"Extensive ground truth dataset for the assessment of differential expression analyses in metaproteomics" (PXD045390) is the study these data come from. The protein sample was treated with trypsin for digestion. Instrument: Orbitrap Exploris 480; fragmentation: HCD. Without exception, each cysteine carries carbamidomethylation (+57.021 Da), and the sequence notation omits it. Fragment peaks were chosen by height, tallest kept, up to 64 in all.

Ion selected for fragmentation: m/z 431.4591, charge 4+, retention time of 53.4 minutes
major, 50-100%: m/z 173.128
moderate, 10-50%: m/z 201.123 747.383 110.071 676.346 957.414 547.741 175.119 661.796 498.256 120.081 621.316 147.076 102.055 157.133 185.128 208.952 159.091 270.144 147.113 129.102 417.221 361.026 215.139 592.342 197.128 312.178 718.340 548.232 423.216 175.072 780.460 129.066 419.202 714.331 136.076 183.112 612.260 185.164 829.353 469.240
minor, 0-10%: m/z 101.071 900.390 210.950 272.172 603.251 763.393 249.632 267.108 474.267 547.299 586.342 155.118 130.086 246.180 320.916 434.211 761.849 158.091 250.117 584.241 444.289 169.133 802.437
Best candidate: LSSLVEHGADSEWHR
Conf.: 0.99
PTMs: none; Chemical formula: C74H111N23O25; Monoisotopic mass: 1721.8121 Da; Error: -2.8 ppm; Intensity explained: 53%; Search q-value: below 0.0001
Ions assigned: GA-CO internal at 101.071, imm(E) at 102.055, imm(H) at 110.071, GA internal at 129.066, SS-CO internal at 147.076, y(1)-NH3 at 158.091, imm(W) at 159.091, a(2) at 173.128, SS internal at 175.072, y(1) at 175.119, b(2)-H2O at 183.112, b(2) at 201.123, y(3)++ at 249.632, EH internal at 267.108, b(3)-H2O at 270.144, y(2) at 312.178, y(3) at 498.256, y(9)++ at 547.741, y(10)-H2O++ at 603.251, y(10)++ at 612.260, y(11)++ at 661.796, y(5) at 714.331, y(12)++ at 718.340, y(13)++ at 761.849, y(6) at 829.353, y(7) at 900.390, y(8) at 957.414